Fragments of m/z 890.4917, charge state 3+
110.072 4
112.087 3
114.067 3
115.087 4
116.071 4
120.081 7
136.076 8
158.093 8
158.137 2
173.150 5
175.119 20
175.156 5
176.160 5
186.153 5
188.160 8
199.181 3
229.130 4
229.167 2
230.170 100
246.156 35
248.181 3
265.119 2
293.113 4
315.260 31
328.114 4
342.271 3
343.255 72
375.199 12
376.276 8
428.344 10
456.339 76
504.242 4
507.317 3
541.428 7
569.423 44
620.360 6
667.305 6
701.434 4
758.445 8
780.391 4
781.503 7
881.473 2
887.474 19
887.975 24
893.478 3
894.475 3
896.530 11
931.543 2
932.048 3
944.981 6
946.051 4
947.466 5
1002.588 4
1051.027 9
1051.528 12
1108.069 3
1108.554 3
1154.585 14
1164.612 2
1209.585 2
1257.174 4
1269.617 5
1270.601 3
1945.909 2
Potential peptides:
1. [+229.1629]-LLLPDDFK[+229.1629]DFNLLYEEAR 99%
Calculated monoisotopic mass: 2668.4518 Da | Matched intensity: 85% | Backbone bonds with an ion: 14 of 17 | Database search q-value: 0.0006 | Taxon: Mus musculus | Observed mass: 2668.453 Da
Labelled peaks: 175.12 = y1; 246.16 = y2; 375.20 = y3; 504.24 = y4; 667.31 = y5; 780.39 = y6; 893.48 = y7; 1154.59 = y9; 1269.62 = y10; 887.47 = y12++; 944.98 = y13++; 1051.03 = y15++; 343.26 = b1; 456.34 = b2; 569.42 = b3; 781.50 = b5; 896.53 = b6; 758.45 = b9++; 158.09 = y1-NH3; 229.13 = y2-NH3; 315.26 = a1; 428.34 = a2; 541.43 = a3; 265.12 = int. YE-CO; 293.11 = int. YE; 328.11 = int. PDD; 620.36 = int. DFK[+229.1629]; 947.47 = int. PDDFK[+229.1629]D; 112.09 = R-NH3 immonium; 120.08 = F immonium; 136.08 = Y immonium; 230.17 = intact tag; 887.98 = y12++ isotope; 894.48 = y7 isotope; 1051.53 = y15++ isotope

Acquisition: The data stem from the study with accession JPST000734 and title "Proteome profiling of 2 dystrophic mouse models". The biological material was derived from Mus musculus. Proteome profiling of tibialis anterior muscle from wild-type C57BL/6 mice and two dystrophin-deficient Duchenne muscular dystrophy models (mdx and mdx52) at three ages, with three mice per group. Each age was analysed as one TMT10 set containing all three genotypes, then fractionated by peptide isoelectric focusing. Sample conditions: strain: C57BL/6 background; material: tibialis anterior muscle; health: mixed: healthy and Duchenne muscular dystrophy models; multiplexed genotypes: wild type, mdx, mdx52 (3 mice each); fraction: IEF fraction 23. The enzyme used for digestion was trypsin. Mass spectrometer: Q Exactive. Fragmentation method: HCD.